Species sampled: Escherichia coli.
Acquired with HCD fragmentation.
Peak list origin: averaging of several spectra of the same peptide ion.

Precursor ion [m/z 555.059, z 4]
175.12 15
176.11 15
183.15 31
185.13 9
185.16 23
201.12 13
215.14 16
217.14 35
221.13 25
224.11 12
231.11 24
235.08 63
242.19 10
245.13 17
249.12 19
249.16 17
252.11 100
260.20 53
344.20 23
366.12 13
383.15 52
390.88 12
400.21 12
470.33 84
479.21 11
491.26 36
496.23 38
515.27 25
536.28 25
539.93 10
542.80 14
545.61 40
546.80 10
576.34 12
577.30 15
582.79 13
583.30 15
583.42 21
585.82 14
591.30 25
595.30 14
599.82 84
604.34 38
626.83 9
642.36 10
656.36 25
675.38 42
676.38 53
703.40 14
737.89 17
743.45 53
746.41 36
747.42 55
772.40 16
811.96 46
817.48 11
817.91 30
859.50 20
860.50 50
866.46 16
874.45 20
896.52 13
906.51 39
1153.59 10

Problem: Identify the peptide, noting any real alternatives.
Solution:
1) NHMLVGGVRPHLYC[Carbamidomethyl]LPILK (0.99)

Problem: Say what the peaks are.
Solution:
217.14 → int(ML-CO)
224.11 → a2
235.08 → b2-NH3
242.19 → y2-H2O
245.13 → int(ML)
252.11 → b2
260.20 → y2
344.20 → int(MLV)
366.12 → b3-NH3
383.15 → b3
400.21 → b11³⁺
470.33 → y4
479.21 → b4-NH3
496.23 → b4
545.61 → b14³⁺
583.30 → b15³⁺
583.42 → y5
591.30 → b11-NH3²⁺
595.30 → b5
599.82 → b11²⁺
656.36 → b12²⁺
737.89 → b13²⁺
743.45 → y6
811.96 → y14²⁺
817.91 → b14²⁺
874.45 → b15²⁺
906.51 → y7

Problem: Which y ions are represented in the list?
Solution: y2, y4, y5, y6, y7 and y14.

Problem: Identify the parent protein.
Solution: Dihydroorotase (pyrC, P05020), residues 209 to 227.